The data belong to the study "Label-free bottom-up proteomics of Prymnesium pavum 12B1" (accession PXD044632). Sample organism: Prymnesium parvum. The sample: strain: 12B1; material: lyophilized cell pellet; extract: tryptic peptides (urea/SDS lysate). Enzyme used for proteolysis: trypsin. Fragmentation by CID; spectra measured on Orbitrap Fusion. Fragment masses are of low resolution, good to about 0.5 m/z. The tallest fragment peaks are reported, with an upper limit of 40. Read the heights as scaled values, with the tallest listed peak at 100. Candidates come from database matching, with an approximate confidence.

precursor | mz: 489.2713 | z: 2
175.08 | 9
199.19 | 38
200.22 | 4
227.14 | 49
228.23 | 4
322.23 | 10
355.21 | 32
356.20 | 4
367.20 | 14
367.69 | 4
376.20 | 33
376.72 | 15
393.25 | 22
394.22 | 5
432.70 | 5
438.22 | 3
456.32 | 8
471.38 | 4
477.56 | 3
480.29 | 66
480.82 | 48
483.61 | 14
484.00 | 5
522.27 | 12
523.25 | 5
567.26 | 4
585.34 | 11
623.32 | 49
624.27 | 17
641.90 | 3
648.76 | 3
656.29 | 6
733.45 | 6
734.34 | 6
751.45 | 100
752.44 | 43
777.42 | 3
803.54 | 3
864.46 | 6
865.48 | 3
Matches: {"ILQTEAFR": "99%"}
Modifications: none
Explained intensity: 83%
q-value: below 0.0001
From protein: Uncharacterized protein (AB1Y20_003520, A0AB34J781)
Organism: Prymnesium parvum
Neutral mass: 976.528 Da
Order not shown by the fragments: none
Identified fragments:
175.08 | 9 <y1>
199.19 | 38 <a2>
200.22 | 4 <?>
227.14 | 49 <b2>
228.23 | 4 <?>
322.23 | 10 <y2>
355.21 | 32 <b3>
356.20 | 4 <b3 13C>
367.20 | 14 <y6-H2O 2+>
367.69 | 4 <?>
376.20 | 33 <y6 2+ or y3-NH3>
376.72 | 15 <?>
393.25 | 22 <y3>
394.22 | 5 <y3 13C>
432.70 | 5 <y7 2+>
438.22 | 3 <b4-H2O>
456.32 | 8 <b4>
471.38 | 4 <?>
477.56 | 3 <?>
480.29 | 66 <prec-H2O 2+>
480.82 | 48 <?>
483.61 | 14 <?>
484.00 | 5 <?>
522.27 | 12 <y4>
523.25 | 5 <y4 13C>
567.26 | 4 <b5-H2O>
585.34 | 11 <b5>
623.32 | 49 <y5>
624.27 | 17 <y5 13C>
641.90 | 3 <?>
648.76 | 3 <?>
656.29 | 6 <b6>
733.45 | 6 <y6-H2O>
734.34 | 6 <?>
751.45 | 100 <y6>
752.44 | 43 <y6 13C>
777.42 | 3 <?>
803.54 | 3 <b7>
864.46 | 6 <y7>
865.48 | 3 <y7 13C>